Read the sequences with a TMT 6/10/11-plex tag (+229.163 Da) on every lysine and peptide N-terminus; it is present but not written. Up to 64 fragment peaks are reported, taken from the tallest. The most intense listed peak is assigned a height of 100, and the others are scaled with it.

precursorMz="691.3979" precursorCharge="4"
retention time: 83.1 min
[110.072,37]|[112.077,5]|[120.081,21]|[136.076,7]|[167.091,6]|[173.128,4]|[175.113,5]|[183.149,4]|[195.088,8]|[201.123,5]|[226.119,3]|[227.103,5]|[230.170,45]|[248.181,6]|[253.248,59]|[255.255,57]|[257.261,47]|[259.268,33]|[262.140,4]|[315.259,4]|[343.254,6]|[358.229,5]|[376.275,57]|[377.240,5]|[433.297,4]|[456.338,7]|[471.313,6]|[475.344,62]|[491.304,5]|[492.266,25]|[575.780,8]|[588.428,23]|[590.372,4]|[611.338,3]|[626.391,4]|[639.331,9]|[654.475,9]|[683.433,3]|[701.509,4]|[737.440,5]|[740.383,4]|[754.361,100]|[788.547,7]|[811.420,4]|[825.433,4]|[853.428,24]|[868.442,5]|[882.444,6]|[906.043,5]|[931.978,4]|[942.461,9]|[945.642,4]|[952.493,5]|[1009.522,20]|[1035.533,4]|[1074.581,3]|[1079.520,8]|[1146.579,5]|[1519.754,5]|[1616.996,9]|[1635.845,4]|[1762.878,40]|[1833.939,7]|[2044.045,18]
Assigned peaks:
- y1, 376.275
- y2, 475.344
- y3, 588.428
- y4, 701.509
- y5, 788.547
- y12, 1616.996
- y14^2+, 906.043
- b1, 377.240
- b2, 492.266
- b3, 639.331
- b4, 754.361
- b5, 853.428
- b6, 952.493
- b7, 1009.522
- b8, 1146.579
- b13, 1762.878
- y10-NH3^2+, 683.433
- b11-NH3, 1519.754
- b16-H2O, 2044.045
- a3, 611.338
- a5, 825.433
- int. GH-CO, 167.091
- int. LS-CO, 173.128
- int. GH, 195.088
- int. LS, 201.123
- int. PE, 227.103
- imm(H), 110.072
- imm(F), 120.081
- imm(Y), 136.076
- tag ion, 230.170
Proposed peptides:
1. FDFDVVGHYARPEVLSLIVK, firm
Mods: only the fixed ones; Mass error: +1.9 ppm; Matched intensity: 62%; Order not shown by the fragments: Y9-E13, V14-L15

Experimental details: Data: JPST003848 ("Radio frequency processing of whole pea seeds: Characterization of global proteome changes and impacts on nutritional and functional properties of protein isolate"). This one is from Lathyrus oleraceus subsp. oleraceus. Experimental condition: material: seed protein isolate. The protease here was trypsin. Acquired on Q Exactive.